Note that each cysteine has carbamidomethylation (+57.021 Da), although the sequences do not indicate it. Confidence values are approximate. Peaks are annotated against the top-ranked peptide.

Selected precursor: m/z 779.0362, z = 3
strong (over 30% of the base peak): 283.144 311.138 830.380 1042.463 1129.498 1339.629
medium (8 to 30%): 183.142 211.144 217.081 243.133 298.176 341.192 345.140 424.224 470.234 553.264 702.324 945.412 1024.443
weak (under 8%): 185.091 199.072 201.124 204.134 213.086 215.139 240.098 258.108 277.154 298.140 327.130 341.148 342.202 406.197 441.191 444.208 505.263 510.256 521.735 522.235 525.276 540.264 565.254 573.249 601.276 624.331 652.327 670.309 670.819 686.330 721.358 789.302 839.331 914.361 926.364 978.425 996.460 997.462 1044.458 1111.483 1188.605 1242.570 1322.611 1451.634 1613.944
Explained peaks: [(204.13, "y2"), (341.19, "y3"), (470.23, "y4"), (601.28, "y5"), (702.32, "y6"), (830.38, "y8"), (945.41, "y9"), (1042.46, "y10"), (521.74, "y10++"), (1129.50, "y11"), (565.25, "y11++"), (1242.57, "y12"), (1339.63, "y13"), (670.31, "y13++"), (311.14, "b2"), (424.22, "b3"), (553.26, "b4"), (652.33, "b5"), (996.46, "b8"), (1024.44, "y10-H2O"), (1111.48, "y11-H2O"), (1322.61, "y13-NH3"), (721.36, "b6-H2O"), (1188.61, "b10-H2O"), (283.14, "a2"), (185.09, "int SP"), (199.07, "int SE-H2O"), (201.12, "int IS"), (211.14, "int PI"), (213.09, "int PD"), (215.14, "int LE-CO"), (217.08, "int SE"), (240.10, "int EQ-H2O"), (243.13, "int LE"), (258.11, "int EQ"), (277.15, "int YL"), (298.18, "int PIS"), (327.13, "int SEQ-H2O"), (342.20, "int LEV"), (345.14, "int SEQ"), (406.20, "int YLE"), (444.21, "int VSEQ"), (505.26, "int YLEV"), (510.26, "int PISPD")]
Interpretation: FYLEVSEQPISPDGATMEHGK
Reliability: 0.99
Close rivals: nothing close
PTMs: none | Elemental formula: C103H155N25O35S | Mass error: +1.3 ppm | Share of listed intensity explained: 89% | Backbone bonds with an ion: 15 of 20 | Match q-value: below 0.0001 | Species: Sordaria macrospora | Observed mass: 2334.087 Da | Order not shown by the fragments: F1-Y2, S6-Q8, G14-A15, G20-K21

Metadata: The sample derives from Sordaria macrospora. Experimental condition: strain: R19027 (wild type); genotype: wild type; genome: PRJNA391581; material: mycelium; time: 7 days; medium: BMM liquid medium; method: trypsin digestion, pH 8. Digest: trypsin.